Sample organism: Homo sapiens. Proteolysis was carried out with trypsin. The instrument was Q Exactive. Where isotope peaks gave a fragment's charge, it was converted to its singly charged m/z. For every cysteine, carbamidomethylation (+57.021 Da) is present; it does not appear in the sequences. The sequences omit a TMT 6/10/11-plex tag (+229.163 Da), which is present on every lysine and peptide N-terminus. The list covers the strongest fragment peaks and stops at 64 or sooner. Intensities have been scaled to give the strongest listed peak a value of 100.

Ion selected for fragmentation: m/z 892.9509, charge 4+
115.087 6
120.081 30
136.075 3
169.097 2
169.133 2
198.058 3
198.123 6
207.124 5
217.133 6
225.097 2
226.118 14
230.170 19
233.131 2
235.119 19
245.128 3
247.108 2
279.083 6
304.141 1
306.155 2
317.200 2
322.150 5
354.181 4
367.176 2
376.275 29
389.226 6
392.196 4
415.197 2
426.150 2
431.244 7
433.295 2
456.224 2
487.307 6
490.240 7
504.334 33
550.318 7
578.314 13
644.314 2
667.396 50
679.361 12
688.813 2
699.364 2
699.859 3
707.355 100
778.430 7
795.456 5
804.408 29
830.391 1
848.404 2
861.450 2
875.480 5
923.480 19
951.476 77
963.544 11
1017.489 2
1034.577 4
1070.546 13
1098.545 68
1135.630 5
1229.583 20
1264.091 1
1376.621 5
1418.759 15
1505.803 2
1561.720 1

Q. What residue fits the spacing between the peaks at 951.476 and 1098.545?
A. Gap: 147.069 | Match: phenylalanine (F) | Residue mass: 147.068

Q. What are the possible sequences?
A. SNFEPFFMM(+15.99)IATPAPHSPWTAAPQYQK (98%)

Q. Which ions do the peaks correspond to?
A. 376.275 y1 +K | 504.334 y2 +Q | 667.396 y3 +Y | 795.456 y4 +Q | 963.544 y6 +AP | 1034.577 y7 +A | 1135.630 y8 +T | 1418.759 y10 +PW | 1505.803 y11 +S | 317.200 b1 +S | 431.244 b2 +N | 578.314 b3 +F | 707.355 b4 +E | 804.408 b5 +P | 951.476 b6 +F | 1098.545 b7 +F | 1229.583 b8 +M | 1376.621 b9 +M(+15.99) | 487.307 y2-NH3 | 778.430 y4-NH3 | 875.480 y5-NH3 | 861.450 y13-H2O²⁺ | 550.318 a3 | 679.361 a4 | 923.480 a6 | 1070.546 a7 | 169.097 int(PA) | 198.123 int(PQ-CO) | 207.124 int(PH-CO) | 217.133 int(PF-CO) | 225.097 int(HS) | 226.118 int(PQ) | 235.119 int(PH) | 245.128 int(PF) | 279.083 int(MM(+15.99)) | 304.141 int(PHS-H2O) | 306.155 int(APH) | 322.150 int(PHS) | 392.196 int(PFF) | 426.150 int(FMM(+15.99)) | 456.224 int(PWTA) | 490.240 int(PAPHS) | 120.081 imm. F | 136.075 imm. Y | 230.170 cleaved tag

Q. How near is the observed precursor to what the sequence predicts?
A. +0.6 ppm, based on a calculated m/z of 892.9504.